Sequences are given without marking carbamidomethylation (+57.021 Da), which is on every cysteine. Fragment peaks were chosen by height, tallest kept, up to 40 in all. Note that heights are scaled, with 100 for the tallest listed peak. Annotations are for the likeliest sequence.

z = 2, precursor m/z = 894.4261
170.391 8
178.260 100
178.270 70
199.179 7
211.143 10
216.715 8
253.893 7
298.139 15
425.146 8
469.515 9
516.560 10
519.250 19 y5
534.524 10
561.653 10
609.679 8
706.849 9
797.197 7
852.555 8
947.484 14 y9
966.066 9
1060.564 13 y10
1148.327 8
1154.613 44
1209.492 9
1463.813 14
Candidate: (+42.01)-MEPAEQLSELVSAEGR - possible

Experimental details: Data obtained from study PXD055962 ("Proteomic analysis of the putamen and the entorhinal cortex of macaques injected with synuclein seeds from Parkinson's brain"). Putamen and entorhinal cortex patches lysed in RIPA; 5 µg protein short SDS-PAGE, in-gel trypsin digestion, peptide extraction; label-free LC-MS/MS on Orbitrap Fusion Lumos. Experimental condition: organism: Papio (baboon). Enzyme: trypsin. Acquisition: HCD on Orbitrap Fusion Lumos.